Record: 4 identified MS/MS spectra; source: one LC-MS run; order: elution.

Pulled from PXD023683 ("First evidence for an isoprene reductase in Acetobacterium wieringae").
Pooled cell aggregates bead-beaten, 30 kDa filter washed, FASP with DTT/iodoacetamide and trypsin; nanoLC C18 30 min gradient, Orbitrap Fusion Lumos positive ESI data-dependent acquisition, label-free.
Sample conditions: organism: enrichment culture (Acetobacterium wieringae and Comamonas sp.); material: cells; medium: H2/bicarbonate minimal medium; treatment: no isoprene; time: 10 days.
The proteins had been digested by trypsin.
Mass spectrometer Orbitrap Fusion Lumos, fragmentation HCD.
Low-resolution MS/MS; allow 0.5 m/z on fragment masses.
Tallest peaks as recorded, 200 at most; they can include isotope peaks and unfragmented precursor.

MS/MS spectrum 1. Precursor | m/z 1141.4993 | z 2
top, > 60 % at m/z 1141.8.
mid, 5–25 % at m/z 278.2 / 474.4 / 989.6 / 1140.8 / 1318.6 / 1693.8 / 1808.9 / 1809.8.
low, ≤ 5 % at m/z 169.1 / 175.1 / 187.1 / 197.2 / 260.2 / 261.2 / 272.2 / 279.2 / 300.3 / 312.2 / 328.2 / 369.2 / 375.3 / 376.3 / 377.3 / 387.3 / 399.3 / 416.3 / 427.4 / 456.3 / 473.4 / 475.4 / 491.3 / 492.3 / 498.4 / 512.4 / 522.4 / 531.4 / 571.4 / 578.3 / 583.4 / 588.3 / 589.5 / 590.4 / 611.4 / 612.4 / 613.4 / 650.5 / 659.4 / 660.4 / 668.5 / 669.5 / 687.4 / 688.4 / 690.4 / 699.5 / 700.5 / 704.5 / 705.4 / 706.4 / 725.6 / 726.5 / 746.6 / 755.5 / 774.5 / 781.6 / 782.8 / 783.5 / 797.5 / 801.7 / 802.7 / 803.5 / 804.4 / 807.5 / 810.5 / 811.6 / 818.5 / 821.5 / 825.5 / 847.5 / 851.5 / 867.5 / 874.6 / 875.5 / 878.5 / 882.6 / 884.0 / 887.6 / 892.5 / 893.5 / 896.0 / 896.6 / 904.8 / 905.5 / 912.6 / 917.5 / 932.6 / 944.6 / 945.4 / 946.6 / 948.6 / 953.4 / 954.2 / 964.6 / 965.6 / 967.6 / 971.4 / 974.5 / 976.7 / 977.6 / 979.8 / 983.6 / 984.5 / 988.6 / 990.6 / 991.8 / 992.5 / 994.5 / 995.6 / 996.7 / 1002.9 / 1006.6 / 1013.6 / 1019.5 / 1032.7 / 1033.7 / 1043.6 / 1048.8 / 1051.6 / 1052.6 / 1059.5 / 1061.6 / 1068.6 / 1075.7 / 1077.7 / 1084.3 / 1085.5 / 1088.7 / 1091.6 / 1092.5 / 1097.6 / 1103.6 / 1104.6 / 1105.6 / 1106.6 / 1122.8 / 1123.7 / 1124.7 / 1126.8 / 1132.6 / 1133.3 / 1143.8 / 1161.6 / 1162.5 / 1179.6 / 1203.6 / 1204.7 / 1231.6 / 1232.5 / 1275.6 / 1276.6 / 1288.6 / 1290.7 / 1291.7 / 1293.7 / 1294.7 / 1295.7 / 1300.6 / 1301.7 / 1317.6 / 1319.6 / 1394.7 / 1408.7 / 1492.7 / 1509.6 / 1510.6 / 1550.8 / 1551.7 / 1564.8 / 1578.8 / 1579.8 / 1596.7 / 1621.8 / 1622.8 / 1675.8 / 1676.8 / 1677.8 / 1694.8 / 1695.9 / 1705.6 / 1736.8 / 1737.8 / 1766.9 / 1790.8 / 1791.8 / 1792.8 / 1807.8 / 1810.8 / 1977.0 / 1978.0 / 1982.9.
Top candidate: DAISESDRN(+0.98)NQSPYDDPVMK
Match confidence: good
Competing matches: DAISESDRNN(+0.98)QSPYDDPVMK (speculative)
The site of the modification is ambiguous.
Precursor mass error: +1.6 ppm | Matched intensity: 40% | Bonds covered: 16 of 19
Interpreted peaks (first sequence): y4+ at 474.4; b16+ at 1808.9; b16+ isotope at 1809.8; b15+ at 1693.8; b9+ at 989.6; b12+ at 1318.6; y2+ at 278.2; b15+ isotope at 1694.8; b10+ at 1103.6; y5+ at 589.5; y8+ at 964.6; y11+ at 1293.7; y19++ at 1084.3; b11+ at 1231.6; b9+ isotope at 990.6; y4+ isotope at 475.4; b12+ isotope at 1319.6; b13-H2O++ at 699.5; b8+ at 874.6; precursor-H2O++ at 1132.6; b14+ at 1578.8; b16-NH3+ at 1791.8; y11+ isotope at 1294.7; y13++ at 782.8; y9+ at 1051.6; b12-H2O+ at 1300.6; a12+ at 1290.7; b16-H2O+ at 1790.8; b10+ isotope at 1104.6; y8+ isotope at 965.6; b14+ isotope at 1579.8; y6+ at 704.5; b11+ isotope at 1232.5; b15-NH3+ at 1676.8; b2-H2O+ at 169.1; y6-NH3+ at 687.4; b16-NH3+ isotope at 1792.8; b3+ at 300.3; y10+ at 1179.6; y5+ isotope at 590.4; b4+ at 387.3; y12+ at 1408.7; y9+ isotope at 1052.6; a3+ at 272.2; b15-NH3+ isotope at 1677.8; y7+ at 867.5; b8+ isotope at 875.5; b9-H2O+ at 971.4; y17+ at 1982.9; y5-H2O+ at 571.4; y11-NH3+ at 1276.6; b2+ at 187.1; b5-H2O+ at 498.4; b15-H2O+ at 1675.8; a7+ at 690.4; b4-H2O+ at 369.2; y6+ isotope at 705.4; y15+ at 1766.9; y13+ at 1564.8; y10-H2O+ at 1161.6

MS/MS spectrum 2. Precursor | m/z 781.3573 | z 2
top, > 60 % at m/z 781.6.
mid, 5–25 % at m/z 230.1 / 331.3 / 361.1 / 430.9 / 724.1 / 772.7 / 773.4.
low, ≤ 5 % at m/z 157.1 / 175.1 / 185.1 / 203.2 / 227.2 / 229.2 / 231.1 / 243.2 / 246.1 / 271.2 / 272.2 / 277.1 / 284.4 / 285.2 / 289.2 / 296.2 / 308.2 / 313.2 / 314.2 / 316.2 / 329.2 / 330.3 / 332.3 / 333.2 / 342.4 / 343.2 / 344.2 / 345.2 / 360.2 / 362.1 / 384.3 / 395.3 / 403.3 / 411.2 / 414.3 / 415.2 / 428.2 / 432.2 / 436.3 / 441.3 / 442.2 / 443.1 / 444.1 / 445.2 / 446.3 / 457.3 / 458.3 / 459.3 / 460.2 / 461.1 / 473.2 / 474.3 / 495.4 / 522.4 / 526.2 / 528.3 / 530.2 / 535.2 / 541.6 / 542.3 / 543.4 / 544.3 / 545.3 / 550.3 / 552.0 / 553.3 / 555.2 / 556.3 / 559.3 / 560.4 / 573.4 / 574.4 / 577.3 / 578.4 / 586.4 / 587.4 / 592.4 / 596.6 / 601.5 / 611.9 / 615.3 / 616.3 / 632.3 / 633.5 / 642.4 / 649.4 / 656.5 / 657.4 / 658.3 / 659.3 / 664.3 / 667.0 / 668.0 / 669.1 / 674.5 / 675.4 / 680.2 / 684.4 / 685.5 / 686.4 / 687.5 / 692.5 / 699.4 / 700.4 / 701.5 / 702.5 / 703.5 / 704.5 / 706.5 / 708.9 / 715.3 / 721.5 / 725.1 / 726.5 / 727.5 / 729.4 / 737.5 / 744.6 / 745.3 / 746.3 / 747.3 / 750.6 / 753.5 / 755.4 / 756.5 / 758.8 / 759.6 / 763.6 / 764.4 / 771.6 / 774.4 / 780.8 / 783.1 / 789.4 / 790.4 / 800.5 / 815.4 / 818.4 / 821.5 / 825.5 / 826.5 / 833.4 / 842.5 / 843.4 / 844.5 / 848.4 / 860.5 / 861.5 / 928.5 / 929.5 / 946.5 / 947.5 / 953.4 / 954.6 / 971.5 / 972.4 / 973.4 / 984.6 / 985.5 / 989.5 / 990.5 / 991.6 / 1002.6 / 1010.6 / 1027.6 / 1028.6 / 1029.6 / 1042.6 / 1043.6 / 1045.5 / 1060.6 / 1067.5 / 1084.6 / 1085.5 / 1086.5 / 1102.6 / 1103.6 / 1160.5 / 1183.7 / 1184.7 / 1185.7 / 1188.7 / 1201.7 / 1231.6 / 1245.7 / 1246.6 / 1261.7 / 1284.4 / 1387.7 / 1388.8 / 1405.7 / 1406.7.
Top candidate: N(+0.98)NMVIEAPDMDRR
Match confidence: good
Competing matches: NN(+0.98)MVIEAPDMDRR (speculative)
The site of the modification is ambiguous.
Precursor mass error: -1.5 ppm | Matched intensity: 38% | Bonds covered: 11 of 12
Interpreted peaks (first sequence): y12++ at 724.1; precursor-H2O++ at 772.7; y2+ at 331.3; b3+ at 361.1; b2+ at 230.1; y7++ at 430.9; b4+ at 460.2; y4+ at 577.3; y1+ at 175.1; y9-NH3+ at 1085.5; y8-NH3+ at 972.4; y9+ at 1102.6; y11++ at 667.0; y9++ at 552.0; y7-NH3+ at 843.4; y6+ at 789.4; y7+ at 860.5; y10++ at 601.5; y8+ at 989.5; y8-H2O+ at 971.5; y9-H2O+ at 1084.6; y4-H2O+ at 559.3; y9-NH3+ isotope at 1086.5; b6+ at 702.5; y2-NH3+ at 314.2; b5+ at 573.4; y9+ isotope at 1103.6; a4+ at 432.2; b3+ isotope at 362.1; y8-NH3+ isotope at 973.4; b5-NH3+ at 556.3; b4+ isotope at 461.1; b12+ at 1387.7; y6+ isotope at 790.4; y4+ isotope at 578.4; b6+ isotope at 703.5; y10+ at 1201.7; y7-NH3+ isotope at 844.5; b7-H2O+ at 755.4; y8+ isotope at 990.5; a5+ at 545.3; b4-H2O+ at 442.2; y7+ isotope at 861.5; b12+ isotope at 1388.8; y3-H2O+ at 428.2; b5+ isotope at 574.4; b6-H2O+ at 684.4; b11+ at 1231.6; y3+ at 446.3

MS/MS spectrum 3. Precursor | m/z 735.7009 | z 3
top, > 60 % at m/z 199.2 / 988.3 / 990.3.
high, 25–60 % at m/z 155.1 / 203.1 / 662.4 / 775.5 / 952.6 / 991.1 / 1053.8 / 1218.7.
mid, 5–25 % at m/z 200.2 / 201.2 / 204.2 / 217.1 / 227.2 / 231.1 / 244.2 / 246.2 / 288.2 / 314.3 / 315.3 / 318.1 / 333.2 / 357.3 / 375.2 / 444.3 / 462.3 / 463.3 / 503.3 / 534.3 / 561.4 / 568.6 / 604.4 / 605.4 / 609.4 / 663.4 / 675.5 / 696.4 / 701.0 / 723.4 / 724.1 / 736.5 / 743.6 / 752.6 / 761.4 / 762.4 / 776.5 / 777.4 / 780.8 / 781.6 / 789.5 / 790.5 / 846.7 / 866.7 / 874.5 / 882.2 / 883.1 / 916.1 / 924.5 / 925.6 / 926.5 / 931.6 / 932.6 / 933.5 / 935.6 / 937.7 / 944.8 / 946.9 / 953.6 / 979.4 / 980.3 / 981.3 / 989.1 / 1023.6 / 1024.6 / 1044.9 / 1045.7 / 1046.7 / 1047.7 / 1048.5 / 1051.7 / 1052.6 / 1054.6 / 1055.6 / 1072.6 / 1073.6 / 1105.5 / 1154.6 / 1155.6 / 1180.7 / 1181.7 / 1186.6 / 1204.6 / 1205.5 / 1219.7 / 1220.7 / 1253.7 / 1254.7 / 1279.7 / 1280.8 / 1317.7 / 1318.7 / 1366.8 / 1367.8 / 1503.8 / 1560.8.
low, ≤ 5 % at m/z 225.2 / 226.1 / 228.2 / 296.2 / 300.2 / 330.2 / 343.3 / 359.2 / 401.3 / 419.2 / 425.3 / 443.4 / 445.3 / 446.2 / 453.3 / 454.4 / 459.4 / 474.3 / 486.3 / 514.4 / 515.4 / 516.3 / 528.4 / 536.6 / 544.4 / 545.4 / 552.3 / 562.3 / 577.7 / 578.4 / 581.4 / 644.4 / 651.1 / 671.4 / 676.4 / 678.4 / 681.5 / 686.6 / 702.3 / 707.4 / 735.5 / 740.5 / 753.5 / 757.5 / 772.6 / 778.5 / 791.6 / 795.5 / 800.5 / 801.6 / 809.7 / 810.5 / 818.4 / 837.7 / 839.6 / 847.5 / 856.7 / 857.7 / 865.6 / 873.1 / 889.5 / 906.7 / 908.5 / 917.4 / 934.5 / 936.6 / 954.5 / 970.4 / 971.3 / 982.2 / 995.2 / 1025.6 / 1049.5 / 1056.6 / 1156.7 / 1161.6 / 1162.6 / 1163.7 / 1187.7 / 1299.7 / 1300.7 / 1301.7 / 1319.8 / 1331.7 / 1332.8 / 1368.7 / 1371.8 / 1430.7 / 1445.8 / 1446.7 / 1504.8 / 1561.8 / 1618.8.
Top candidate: VMSGVLDHSVEVYNATQEVK
Match confidence: firm
Competing matches: n/a
Precursor mass error: +1.1 ppm | Matched intensity: 28% | Bonds covered: 16 of 19
Interpreted peaks: y18++ at 988.3; a2+ at 203.1; y8+ at 952.6; y19++ at 1053.8; y7+ at 789.5; b11+ at 1154.6; y5+ at 604.4; b11+ isotope at 1155.6; y10+ at 1180.7; y6+ at 675.5; y13++ at 752.6; y8+ isotope at 953.6; b2+ at 231.1; y9+ at 1051.7; y17++ at 944.8; y12+ at 1366.8; y13-H2O++ at 743.6; y15++ at 866.7; b12+ at 1253.7; y12+ isotope at 1367.8; y3+ or b4+ at 375.2; b4-H2O+ or y3-H2O+ at 357.3; y7+ isotope at 790.5; y11+ at 1279.7; y10+ isotope at 1181.7; y2+ at 246.2; y4+ at 503.3; b12+ isotope at 1254.7; y9+ isotope at 1052.6; y11+ isotope at 1280.8; b3+ at 318.1; y5+ isotope at 605.4; y13+ at 1503.8; y6+ isotope at 676.4; b5+ at 474.3; y14+ at 1618.8; y13+ isotope at 1504.8; b8+ at 839.6

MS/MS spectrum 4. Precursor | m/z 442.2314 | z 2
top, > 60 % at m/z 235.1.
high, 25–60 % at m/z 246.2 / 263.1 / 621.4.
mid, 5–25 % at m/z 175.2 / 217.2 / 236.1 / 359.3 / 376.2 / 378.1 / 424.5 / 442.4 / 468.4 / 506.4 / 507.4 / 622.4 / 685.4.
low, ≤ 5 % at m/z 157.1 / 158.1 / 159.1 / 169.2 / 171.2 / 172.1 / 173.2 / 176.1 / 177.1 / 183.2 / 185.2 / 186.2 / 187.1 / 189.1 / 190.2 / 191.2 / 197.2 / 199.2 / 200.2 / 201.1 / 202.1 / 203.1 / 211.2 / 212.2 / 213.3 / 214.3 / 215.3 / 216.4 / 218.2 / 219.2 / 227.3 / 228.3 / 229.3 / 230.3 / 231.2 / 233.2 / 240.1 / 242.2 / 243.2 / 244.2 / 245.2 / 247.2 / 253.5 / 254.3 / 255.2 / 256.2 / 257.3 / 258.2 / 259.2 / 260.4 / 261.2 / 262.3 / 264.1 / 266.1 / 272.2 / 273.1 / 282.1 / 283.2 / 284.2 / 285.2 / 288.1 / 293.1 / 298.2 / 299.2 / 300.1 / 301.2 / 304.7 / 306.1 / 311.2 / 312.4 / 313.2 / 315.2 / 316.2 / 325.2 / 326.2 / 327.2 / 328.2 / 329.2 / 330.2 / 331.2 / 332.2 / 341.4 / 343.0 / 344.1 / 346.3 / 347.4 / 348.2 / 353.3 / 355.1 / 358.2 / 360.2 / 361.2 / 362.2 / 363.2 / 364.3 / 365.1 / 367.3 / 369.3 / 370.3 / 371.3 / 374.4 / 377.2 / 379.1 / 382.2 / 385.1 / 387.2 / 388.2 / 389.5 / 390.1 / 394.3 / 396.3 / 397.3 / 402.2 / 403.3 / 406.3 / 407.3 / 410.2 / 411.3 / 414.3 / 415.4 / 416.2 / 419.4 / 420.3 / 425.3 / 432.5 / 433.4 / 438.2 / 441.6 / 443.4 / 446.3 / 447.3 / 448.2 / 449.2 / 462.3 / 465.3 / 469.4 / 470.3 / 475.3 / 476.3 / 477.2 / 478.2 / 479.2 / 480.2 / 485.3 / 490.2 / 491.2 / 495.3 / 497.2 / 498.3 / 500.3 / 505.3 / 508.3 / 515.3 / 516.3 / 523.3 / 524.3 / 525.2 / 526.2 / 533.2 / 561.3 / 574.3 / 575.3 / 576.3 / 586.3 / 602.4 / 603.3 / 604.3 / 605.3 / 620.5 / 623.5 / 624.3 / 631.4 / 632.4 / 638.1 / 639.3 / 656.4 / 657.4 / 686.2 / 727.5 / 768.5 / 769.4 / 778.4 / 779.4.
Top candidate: DFDFIVK
Match confidence: firm
Competing matches: n/a
Precursor mass error: -0.5 ppm | Matched intensity: 54% | Bonds covered: 5 of 6
Interpreted peaks: a2+ at 235.1; y5+ at 621.4; b2+ at 263.1; y2+ at 246.2; y5+ isotope at 622.4; y4+ at 506.4; b3+ at 378.1; y3+ at 359.3; y2-H2O+ at 228.3; b2-H2O+ at 245.2; y6+ at 768.5; y5-H2O+ at 603.3; b4+ at 525.2; b3+ isotope at 379.1; y6+ isotope at 769.4; b4+ isotope at 526.2